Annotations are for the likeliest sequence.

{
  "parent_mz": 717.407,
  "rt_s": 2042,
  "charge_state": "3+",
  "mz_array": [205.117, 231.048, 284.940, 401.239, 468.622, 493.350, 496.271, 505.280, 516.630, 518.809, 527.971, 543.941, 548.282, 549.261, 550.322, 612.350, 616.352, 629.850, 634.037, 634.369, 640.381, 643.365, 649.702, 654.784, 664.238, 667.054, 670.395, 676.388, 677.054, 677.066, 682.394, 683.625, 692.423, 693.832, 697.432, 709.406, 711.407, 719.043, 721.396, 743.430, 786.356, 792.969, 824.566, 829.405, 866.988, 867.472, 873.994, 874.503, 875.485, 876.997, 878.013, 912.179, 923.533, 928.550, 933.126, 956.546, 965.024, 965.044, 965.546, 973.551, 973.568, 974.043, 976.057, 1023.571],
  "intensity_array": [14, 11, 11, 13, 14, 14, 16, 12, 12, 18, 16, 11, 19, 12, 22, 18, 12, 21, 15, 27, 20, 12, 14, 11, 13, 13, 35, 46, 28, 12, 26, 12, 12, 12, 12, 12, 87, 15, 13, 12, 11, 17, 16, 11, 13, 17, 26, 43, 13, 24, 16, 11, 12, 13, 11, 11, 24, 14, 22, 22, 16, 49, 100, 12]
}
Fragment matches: y(2) +VS (205.12), y(4) +PV (401.24), y(8) (874.50), y(15)(2+) (792.97), y(17)(2+) +PA (877.00), y(19)(2+) +PT (976.06), b(10)(2+) (505.28), b(17)(2+) (875.49), b(19)(2+) +PV (973.55), b(6)-18 (548.28), b(6)-17 (549.26), b(10)-18(2+) (496.27), b(13)-18(2+) (629.85), b(17)-17(2+) (866.99), b(19)-17(2+) (965.04), prec-18(3+) (711.41), internal PAPKFA (612.35), internal PKFAPV (640.38), internal PKFTPV (670.40), b(19)-17(2+) 13C (965.55)
Putative peptide: QAPTPAPKFAPVAPKFTPVVS
P(correct): 0.90
Modified residues: none
Formula: C103H160N24O26
Intensity explained: 43%
Bond coverage: 7 of 20
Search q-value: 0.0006
Residues whose order the peaks leave open: Q1-A2, P3-T4, P5-A6, P7-A10, P11-A13, P14-T17, P18-V19, V20-S21

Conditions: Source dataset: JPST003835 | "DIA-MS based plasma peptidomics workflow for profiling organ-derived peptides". Source organism: Mus musculus. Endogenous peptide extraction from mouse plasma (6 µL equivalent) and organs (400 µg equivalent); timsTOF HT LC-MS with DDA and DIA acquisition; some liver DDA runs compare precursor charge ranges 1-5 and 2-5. Sample details: material: kidney; extract: endogenous peptide extract. Proteolytic digestion was not part of the sample preparation. Instrument for these spectra: timsTOF HT.